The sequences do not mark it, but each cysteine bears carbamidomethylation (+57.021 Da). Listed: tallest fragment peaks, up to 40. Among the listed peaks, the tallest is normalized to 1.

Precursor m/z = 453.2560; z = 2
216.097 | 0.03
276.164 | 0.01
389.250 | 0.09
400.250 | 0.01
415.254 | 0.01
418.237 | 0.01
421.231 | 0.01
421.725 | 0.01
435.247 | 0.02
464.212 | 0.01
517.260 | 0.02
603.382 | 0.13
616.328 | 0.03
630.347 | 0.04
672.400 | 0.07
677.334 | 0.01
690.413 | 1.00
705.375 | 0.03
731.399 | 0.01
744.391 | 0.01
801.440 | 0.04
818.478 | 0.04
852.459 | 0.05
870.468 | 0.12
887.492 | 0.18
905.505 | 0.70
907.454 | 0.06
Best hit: SQSK[hydroxyisobutyryl]ITR
Confidence: 0.90
Cleavages seen: 6 of 6 | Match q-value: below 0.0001 | Protein: Protein transport protein Sec31A (Sec31a, Q3UPL0) | Organism: Mus musculus | Precursor neutral mass: 904.497 Da | Order not shown by the fragments: none
Assignments:
276.164: y2
389.250: y3
603.382: y4
690.413: y5
818.478: y6
216.097: b2
517.260: b4
630.347: b5
731.399: b6
672.400: y5-18
801.440: y6-17
905.505: prec
415.254: internal-SK[hydroxyisobutyryl]I

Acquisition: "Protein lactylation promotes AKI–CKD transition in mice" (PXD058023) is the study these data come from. Sample organism: Mus musculus. The sample: material: kidney. Cleaved with trypsin. What were the spectra measured on? timsTOF Pro. Where isotope peaks gave a fragment's charge, it was converted to its singly charged m/z.